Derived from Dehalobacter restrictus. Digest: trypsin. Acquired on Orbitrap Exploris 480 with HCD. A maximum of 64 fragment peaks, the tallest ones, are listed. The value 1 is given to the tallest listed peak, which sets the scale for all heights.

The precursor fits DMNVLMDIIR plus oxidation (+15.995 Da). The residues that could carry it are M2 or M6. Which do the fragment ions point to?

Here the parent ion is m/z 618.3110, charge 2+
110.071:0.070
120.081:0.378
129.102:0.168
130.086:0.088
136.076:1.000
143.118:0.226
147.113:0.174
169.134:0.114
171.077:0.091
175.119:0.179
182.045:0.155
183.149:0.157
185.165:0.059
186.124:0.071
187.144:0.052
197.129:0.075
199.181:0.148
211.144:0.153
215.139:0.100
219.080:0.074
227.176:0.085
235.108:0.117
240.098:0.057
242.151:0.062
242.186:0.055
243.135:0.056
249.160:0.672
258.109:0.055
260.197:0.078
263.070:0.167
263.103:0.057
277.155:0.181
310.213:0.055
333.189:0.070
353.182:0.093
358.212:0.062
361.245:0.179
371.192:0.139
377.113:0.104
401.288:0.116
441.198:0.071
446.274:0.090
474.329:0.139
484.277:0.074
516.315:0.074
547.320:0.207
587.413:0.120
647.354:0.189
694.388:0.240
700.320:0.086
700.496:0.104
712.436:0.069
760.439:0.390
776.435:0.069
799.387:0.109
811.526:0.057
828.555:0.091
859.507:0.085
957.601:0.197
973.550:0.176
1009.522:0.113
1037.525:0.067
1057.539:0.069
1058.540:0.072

The peptide is DM(+15.99)NVLMDIIR; the site is M2. For y5 at 647.354, y6 at 760.439 and y8 at 973.550, M2 gives a match and placement on M6 gives none.

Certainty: 99%
Ions assigned: y1 175.119, b2 263.070, b3 377.113, y3 401.288, y4 516.315, y5 647.354, y6 760.439, y7 859.507, y8 973.550
Further peaks fit a co-eluting peptide: YLEQLLITLK/2 at m/z 617.38, with y1 147.113, y2 260.197, b2 277.155, y3 361.245, y4 474.329, y5 587.413, y6 700.496, y7 828.555, y8 957.601